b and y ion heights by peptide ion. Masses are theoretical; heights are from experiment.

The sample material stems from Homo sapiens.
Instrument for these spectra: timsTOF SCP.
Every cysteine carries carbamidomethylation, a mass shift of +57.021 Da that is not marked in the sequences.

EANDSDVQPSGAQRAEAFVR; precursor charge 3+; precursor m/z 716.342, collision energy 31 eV
- (315.130,27) "b3"
- (421.256,24) "y3"
- (430.157,22) "b4"
- (488.770,26) "y8²⁺"
- (492.293,29) "y4"
- (517.189,30) "b5"
- (552.799,44) "y10²⁺"
- (596.315,18) "y11²⁺"
- (621.336,16) "y5"
- (632.216,24) "b6"
- (644.841,100) "y12²⁺"
- (692.373,31) "y6"
- (708.871,40) "y13²⁺"
- (731.284,21) "b7"
- (758.405,31) "y14²⁺"
- (815.918,33) "y15²⁺"
- (859.343,22) "b8"
- (859.434,31) "y16²⁺"
- (916.948,19) "y17²⁺"
- (973.969,27) "y18²⁺"
- (1009.488,26) "y19²⁺"

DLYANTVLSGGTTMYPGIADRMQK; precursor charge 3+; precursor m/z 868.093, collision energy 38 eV
- (229.118,19) "b2"
- (374.692,11) "y6²⁺"
- (392.182,72) "b3"
- (431.234,21) "y7²⁺"
- (459.745,17) "y8²⁺"
- (463.219,44) "b4"
- (508.271,21) "y9²⁺"
- (562.313,13) "y4"
- (577.262,23) "b5"
- (589.803,22) "y10²⁺"
- (655.323,10) "y11²⁺"
- (677.340,10) "y5"
- (678.309,57) "b6"
- (705.847,18) "y12²⁺"
- (748.377,5) "y6"
- (756.371,15) "y13²⁺"
- (777.378,22) "b7"
- (784.882,10) "y14²⁺"
- (813.392,54) "y15²⁺"
- (856.908,52) "y16²⁺"
- (861.461,7) "y7"
- (890.462,15) "b8"
- (913.450,100) "y17²⁺"
- (918.483,16) "y8"
- (962.985,63) "y18²⁺"
- (977.494,8) "b9"
- (1013.508,14) "y19²⁺"
- (1015.535,17) "y9"
- (1070.530,32) "y20²⁺"
- (1099.033,12) "b21²⁺"
- (1106.048,39) "y21²⁺"
- (1178.599,8) "y10"
- (1187.580,15) "y22²⁺"
- (1309.639,5) "y11"
- (1410.687,14) "y12"

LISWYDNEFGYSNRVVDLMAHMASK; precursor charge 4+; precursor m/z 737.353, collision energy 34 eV
- (227.175,87) "b2"
- (305.182,36) "y3"
- (500.287,88) "b4"
- (502.239,78) "y9²⁺"
- (573.281,52) "y5"
- (644.318,25) "y6"
- (679.358,89) "y12²⁺"
- (775.359,100) "y7"
- (888.443,63) "y8"
- (889.937,93) "y16²⁺"
- (963.472,78) "y17²⁺"
- (1021.463,58) "b8"
- (1086.523,63) "b18²⁺"
- (1224.060,82) "y21²⁺"

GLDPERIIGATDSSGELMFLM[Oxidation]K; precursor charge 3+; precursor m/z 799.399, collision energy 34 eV
- (286.140,51) "b3"
- (294.148,47) "y2"
- (407.232,58) "y3"
- (476.267,63) "b9²⁺"
- (511.785,71) "b10²⁺"
- (554.301,57) "y4"
- (562.309,100) "b11²⁺"
- (579.780,54) "y10²⁺"
- (619.822,52) "b12²⁺"
- (663.338,33) "b13²⁺"
- (668.336,38) "b6"
- (685.341,82) "y5"
- (687.818,75) "y12²⁺"
- (706.854,73) "b14²⁺"
- (781.420,43) "b7"
- (798.425,49) "y6"
- (799.886,58) "b16²⁺"
- (856.429,63) "b17²⁺"
- (894.504,60) "b8"
- (921.949,60) "b18²⁺"
- (927.468,40) "y7"
- (942.982,56) "y17²⁺"
- (951.526,43) "b9"
- (984.489,28) "y8"
- (995.483,51) "b19²⁺"
- (1022.563,33) "b10"
- (1056.029,12) "y19²⁺"
- (1071.521,61) "y9"
- (1113.543,13) "y20²⁺"
- (1123.611,82) "b11"
- (1158.553,21) "y10"
- (1238.638,34) "b12"

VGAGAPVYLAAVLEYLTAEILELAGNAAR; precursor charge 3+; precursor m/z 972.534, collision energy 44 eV
- (317.193,59) "y3"
- (356.193,65) "b5"
- (431.236,100) "y4"
- (488.258,61) "y5"
- (559.295,48) "y6"
- (672.379,48) "y7"
- (801.421,58) "y8"
- (899.499,54) "b10"
- (914.505,48) "y9"
- (970.536,6) "b11"
- (1069.604,52) "b12"
- (1311.731,46) "b14"

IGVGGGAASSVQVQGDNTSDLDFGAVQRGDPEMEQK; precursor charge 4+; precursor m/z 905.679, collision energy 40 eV
- (381.179,64) "y6²⁺"
- (512.283,22) "b7"
- (535.254,71) "y4"
- (583.320,87) "b8"
- (609.283,51) "y10²⁺"
- (658.817,100) "y11²⁺"
- (670.352,68) "b9"
- (694.335,88) "y12²⁺"
- (722.846,74) "y13²⁺"
- (757.384,81) "b10"
- (761.350,67) "y6"
- (796.380,67) "y14²⁺"
- (853.894,47) "y15²⁺"
- (856.452,62) "b11"
- (910.436,60) "y16²⁺"
- (967.949,44) "y17²⁺"
- (984.511,46) "b12"
- (1011.465,87) "y18²⁺"
- (1061.989,91) "y19²⁺"
- (1083.579,39) "b13"
- (1119.011,53) "y20²⁺"
- (1205.035,64) "y22²⁺"
- (1211.638,29) "b14"
- (1269.064,23) "y23²⁺"

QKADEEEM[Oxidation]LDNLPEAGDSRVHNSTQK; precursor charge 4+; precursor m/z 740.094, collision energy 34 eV
- (443.225,54) "b4"
- (489.198,100) "b8²⁺"
- (528.781,52) "y9²⁺"
- (545.740,58) "b9²⁺"
- (577.294,47) "y5"
- (603.253,51) "b10²⁺"
- (650.324,54) "y12²⁺"
- (660.275,55) "b11²⁺"
- (701.310,48) "b6"
- (716.817,45) "b12²⁺"
- (763.371,64) "y14²⁺"
- (765.343,45) "b13²⁺"
- (819.913,68) "y15²⁺"
- (830.353,42) "b7"
- (934.448,62) "y17²⁺"
- (977.388,19) "b8"
- (990.990,45) "y18²⁺"

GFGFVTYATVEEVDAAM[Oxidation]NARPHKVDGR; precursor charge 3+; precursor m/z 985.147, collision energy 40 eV
- (409.187,39) "b4"
- (508.255,67) "b5"
- (772.366,47) "b7"
- (843.404,62) "b8"
- (944.451,39) "b9"
- (955.961,43) "y17²⁺"
- (1056.019,100) "y19²⁺"
- (1091.537,72) "y20²⁺"
- (1173.069,69) "y21²⁺"

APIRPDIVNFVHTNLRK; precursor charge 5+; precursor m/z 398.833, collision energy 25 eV
- (384.727,90) "y6²⁺"
- (416.298,66) "y3"
- (434.262,60) "y7²⁺"
- (438.282,68) "b4"
- (530.341,100) "y4"
- (562.317,78) "b10²⁺"
- (614.352,7) "y10²⁺"
- (631.389,78) "y5"
- (650.362,14) "b6"
- (763.446,61) "b7"
- (768.448,67) "y6"
- (867.516,84) "y7"

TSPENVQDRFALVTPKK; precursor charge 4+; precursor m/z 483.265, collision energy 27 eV
- (275.208,58) "y2"
- (372.261,83) "y3"
- (473.308,58) "y4"
- (572.377,72) "y5"
- (587.851,85) "y10²⁺"
- (623.297,75) "b11²⁺"
- (651.880,91) "y11²⁺"
- (685.461,63) "y6"
- (701.414,74) "y12²⁺"
- (756.352,63) "b7"
- (758.436,69) "y13²⁺"
- (822.957,53) "y14²⁺"
- (892.471,100) "b16²⁺"

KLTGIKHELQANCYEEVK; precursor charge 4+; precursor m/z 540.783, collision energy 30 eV
- (242.186,34) "b2"
- (246.181,84) "y2"
- (375.224,74) "y3"
- (389.750,76) "b7²⁺"
- (400.255,78) "b4"
- (414.184,82) "y6²⁺"
- (454.272,51) "b8²⁺"
- (504.266,68) "y4"
- (510.814,96) "b9²⁺"
- (513.340,72) "b5"
- (574.843,80) "b10²⁺"
- (610.362,69) "b11²⁺"
- (641.434,20) "b6"
- (667.330,100) "y5"
- (667.383,81) "b12²⁺"
- (747.398,49) "b13²⁺"
- (827.360,87) "y6"
- (880.935,50) "y14²⁺"
- (907.536,49) "b8"
- (941.403,72) "y7"
- (957.973,57) "b16²⁺"
- (1012.440,29) "y8"

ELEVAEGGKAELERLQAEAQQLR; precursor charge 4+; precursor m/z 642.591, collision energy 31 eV
- (372.177,73) "b3"
- (471.245,78) "b4"
- (542.282,65) "b5"
- (544.320,15) "y4"
- (606.844,93) "y10²⁺"
- (615.357,100) "y5"
- (727.907,97) "y12²⁺"
- (756.389,62) "b14²⁺"
- (792.429,79) "y13²⁺"
- (815.437,73) "y7"
- (827.947,92) "y14²⁺"
- (949.016,68) "y17²⁺"
- (1013.537,16) "y18²⁺"
- (1049.056,52) "y19²⁺"
- (1056.580,22) "y9"